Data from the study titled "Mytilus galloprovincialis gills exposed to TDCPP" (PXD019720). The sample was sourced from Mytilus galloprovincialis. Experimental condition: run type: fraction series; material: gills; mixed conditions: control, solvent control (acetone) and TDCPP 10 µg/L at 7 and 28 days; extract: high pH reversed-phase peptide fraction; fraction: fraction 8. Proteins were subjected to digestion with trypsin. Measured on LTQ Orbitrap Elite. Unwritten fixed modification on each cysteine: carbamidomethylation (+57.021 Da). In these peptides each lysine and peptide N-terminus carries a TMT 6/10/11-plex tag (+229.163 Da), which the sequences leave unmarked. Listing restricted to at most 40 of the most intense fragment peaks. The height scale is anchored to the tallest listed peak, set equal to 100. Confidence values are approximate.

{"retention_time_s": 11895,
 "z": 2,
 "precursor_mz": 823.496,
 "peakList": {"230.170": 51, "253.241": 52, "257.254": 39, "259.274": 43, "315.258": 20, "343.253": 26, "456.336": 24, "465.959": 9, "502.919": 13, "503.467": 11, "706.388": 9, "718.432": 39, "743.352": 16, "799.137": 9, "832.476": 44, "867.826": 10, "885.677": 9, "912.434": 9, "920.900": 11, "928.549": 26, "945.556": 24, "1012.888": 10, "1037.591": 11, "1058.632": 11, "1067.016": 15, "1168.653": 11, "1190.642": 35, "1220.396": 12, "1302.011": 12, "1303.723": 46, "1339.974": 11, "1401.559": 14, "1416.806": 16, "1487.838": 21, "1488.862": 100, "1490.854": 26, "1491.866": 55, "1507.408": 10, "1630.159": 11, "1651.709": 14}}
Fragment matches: 928.55 (y8) | 1190.64 (y10) | 1303.72 (y11) | 343.25 (b1) | 456.34 (b2) | 718.43 (b4) | 832.48 (b5) | 945.56 (b6) | 1058.63 (b7) | 315.26 (a1) | 230.17 (cleaved tag)
Peptide: LLFDNILLTQAR
Confidence: 99%
Other candidates: none
PTMs: only the fixed ones
Formula: C73[13C]4H129N18[15N]O20
Bonds covered: 6 of 11
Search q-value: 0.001
Protein: Uncharacterized protein (MGAL_10B081893, A0A8B6C383)
Precursor neutral mass: 1644.977 Da
Order not shown by the fragments: F3-D4, L8-R12